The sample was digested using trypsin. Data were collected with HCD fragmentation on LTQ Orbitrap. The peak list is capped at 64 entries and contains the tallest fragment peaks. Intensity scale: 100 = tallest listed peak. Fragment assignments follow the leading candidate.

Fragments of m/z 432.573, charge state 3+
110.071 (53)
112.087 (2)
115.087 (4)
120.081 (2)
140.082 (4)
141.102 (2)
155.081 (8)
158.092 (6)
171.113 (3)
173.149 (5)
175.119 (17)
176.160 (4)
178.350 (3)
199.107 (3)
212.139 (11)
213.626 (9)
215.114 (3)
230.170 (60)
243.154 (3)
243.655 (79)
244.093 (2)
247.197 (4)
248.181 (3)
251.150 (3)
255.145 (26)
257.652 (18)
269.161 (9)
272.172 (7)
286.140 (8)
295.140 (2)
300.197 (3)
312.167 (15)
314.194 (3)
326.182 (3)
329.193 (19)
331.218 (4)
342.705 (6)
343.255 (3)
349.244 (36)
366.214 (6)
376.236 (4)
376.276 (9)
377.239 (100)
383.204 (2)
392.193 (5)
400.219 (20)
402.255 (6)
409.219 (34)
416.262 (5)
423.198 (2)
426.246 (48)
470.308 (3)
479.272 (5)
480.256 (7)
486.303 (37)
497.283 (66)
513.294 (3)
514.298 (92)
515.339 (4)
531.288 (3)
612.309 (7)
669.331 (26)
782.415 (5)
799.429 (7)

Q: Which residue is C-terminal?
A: Arginine, written R.

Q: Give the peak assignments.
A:
H immonium: 110.071
R-17 immonium: 112.087
F immonium: 120.081
int. PG: 155.081
y1-17: 158.092
int. LG: 171.113
y1: 175.119
y4^2: 213.626
cleaved tag: 230.170
int. GDA: 244.093
int. HL: 251.150
y2-17: 255.145
b2^2: 257.652
y2: 272.172
int. LGD: 286.140
y3-17: 312.167
b3^2: 314.194
y3: 329.193
b4^2: 342.705
a1: 349.244
b1: 377.239
b5^2: 400.219
y4-17: 409.219
int. HLGD: 423.198
y4: 426.246
y5-17: 480.256
a2: 486.303
y5: 497.283
b2: 514.298
y6: 612.309
y7: 669.331
y8: 782.415
b5: 799.429

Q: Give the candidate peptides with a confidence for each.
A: [TMT6plex]-FHLGDAPGPR (very high)

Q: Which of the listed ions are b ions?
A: b1, b2, b3, b4 and b5.